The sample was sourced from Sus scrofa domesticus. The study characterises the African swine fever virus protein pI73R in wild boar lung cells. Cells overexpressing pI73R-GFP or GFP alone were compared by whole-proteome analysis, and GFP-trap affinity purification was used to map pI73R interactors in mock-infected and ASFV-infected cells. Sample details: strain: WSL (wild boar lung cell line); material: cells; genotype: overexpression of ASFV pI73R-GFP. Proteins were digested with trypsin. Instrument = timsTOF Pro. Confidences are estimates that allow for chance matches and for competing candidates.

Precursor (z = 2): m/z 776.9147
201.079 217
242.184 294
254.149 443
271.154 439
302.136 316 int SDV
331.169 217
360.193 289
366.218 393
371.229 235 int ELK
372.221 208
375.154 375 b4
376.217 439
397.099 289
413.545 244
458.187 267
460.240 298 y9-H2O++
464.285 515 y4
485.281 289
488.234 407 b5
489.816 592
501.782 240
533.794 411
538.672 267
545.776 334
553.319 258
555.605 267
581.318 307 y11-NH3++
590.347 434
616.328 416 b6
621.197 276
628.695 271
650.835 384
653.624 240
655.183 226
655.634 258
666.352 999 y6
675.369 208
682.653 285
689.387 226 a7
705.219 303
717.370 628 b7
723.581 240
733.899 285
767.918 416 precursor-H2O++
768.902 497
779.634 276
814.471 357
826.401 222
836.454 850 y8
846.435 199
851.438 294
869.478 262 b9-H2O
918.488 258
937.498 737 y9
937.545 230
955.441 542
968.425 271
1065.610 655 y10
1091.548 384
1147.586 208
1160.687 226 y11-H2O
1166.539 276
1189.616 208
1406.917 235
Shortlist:
* SASELKTGISDVFAK	probable, 90%
PTMs: none
Formula: C68H113N17O24
Calculated monoisotopic mass: 1551.8144 Da
Cleavages seen: 6 of 14
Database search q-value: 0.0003